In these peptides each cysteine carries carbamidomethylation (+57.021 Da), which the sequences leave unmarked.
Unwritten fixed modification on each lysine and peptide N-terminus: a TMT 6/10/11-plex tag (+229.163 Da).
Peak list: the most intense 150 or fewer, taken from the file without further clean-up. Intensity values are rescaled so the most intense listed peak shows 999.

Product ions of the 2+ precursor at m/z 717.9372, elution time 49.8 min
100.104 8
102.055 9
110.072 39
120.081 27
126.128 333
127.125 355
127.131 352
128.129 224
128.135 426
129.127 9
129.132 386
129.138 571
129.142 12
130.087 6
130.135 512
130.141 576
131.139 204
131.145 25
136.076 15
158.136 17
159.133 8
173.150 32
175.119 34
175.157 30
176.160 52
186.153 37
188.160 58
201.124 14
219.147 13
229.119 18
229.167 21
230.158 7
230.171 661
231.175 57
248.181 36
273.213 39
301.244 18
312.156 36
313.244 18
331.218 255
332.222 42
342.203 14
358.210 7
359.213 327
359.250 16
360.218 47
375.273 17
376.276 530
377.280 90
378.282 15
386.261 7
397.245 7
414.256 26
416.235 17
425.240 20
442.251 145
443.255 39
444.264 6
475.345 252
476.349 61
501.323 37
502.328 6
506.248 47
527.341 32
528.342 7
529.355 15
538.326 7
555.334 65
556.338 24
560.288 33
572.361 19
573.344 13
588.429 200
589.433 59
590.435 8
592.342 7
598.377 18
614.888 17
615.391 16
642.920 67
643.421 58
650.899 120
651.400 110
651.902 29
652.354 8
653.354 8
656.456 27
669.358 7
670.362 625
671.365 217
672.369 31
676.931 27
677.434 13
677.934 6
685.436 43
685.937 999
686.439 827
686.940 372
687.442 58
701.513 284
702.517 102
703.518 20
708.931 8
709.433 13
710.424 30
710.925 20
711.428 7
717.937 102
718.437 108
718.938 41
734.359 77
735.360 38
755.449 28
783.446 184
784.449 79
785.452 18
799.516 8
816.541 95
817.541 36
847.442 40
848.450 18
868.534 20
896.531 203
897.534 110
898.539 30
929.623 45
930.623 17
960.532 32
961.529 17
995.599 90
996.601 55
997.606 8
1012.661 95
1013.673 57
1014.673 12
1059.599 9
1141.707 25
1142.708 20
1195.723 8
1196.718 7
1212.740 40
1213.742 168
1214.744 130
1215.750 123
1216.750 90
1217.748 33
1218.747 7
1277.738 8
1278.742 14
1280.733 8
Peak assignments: 102.055 imm(E), 126.128 reporter ion, 127.125 reporter ion, 127.131 reporter ion, 128.129 reporter ion, 128.135 reporter ion, 129.127 reporter ion, 129.132 reporter ion, 129.138 reporter ion, 129.142 reporter ion, 130.135 reporter ion, 130.141 reporter ion, 131.139 reporter ion, 131.145 reporter ion, 230.171 intact tag, 231.175 intact tag isotope, 331.218 a1, 332.222 a1 isotope, 342.203 internal LDI, 359.213 b1, 359.250 y1-NH3, 360.218 b1 isotope, 376.276 y1, 377.280 y1 isotope, 378.282 y1 2nd isotope, 442.251 b2-CH4SO, 443.255 b2-CH4SO isotope, 475.345 y2, 476.349 y2 isotope, 506.248 b2, 555.334 b3-CH4SO, 556.338 b3-CH4SO isotope, 588.429 y3, 589.433 y3 isotope, 590.435 y3 2nd isotope, 670.362 b4-CH4SO, 671.365 b4-CH4SO isotope, 672.369 b4-CH4SO 2nd isotope, 685.937 p-CH4SO++, 686.439 p-CH4SO++ isotope, 686.940 p-CH4SO++ 2nd isotope, 687.442 p-CH4SO++ 3rd isotope, 701.513 y4, 702.517 y4 isotope, 703.518 y4 2nd isotope, 708.931 p-H2O++, 709.433 p-H2O++ isotope, 717.937 p++, 718.437 p++ isotope, 718.938 p++ 2nd isotope, 734.359 b4, 735.360 b4 isotope, 783.446 b5-CH4SO, 784.449 b5-CH4SO isotope, 785.452 b5-CH4SO 2nd isotope, 799.516 y5-NH3, 816.541 y5, 817.541 y5 isotope, 847.442 b5, 848.450 b5 isotope, 896.531 b6-CH4SO, 897.534 b6-CH4SO isotope, 898.539 b6-CH4SO 2nd isotope, 929.623 y6, 930.623 y6 isotope, 960.532 b6, 961.529 b6 isotope, 995.599 b7-CH4SO, 996.601 b7-CH4SO isotope, 997.606 b7-CH4SO 2nd isotope, 1012.661 y7-CH4SO, 1059.599 b7
Possible peptides: {"EM(+15.99)LDILVK": "99%"}
Molecular formula: C59[13C]8H117N11[15N]2O18S; Mass error: +2.0 ppm; Bonds covered: 7 of 7; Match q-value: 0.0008; Source protein: Rho GTPase-activating protein 10 (Arhgap10, Q6Y5D8); Taxon: Mus musculus; Measured neutral mass: 1433.860 Da; Order not shown by the fragments: none

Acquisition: Species sampled: Mus musculus. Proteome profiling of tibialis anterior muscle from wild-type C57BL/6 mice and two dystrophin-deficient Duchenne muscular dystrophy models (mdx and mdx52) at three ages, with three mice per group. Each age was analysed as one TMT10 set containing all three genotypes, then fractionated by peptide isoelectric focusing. Sample conditions: strain: C57BL/6 background; material: tibialis anterior muscle; health: mixed: healthy and Duchenne muscular dystrophy models; multiplexed genotypes: wild type, mdx, mdx52 (3 mice each); fraction: IEF fraction 36. Proteolysis: trypsin. Mass spectrometer Q Exactive, fragmentation HCD.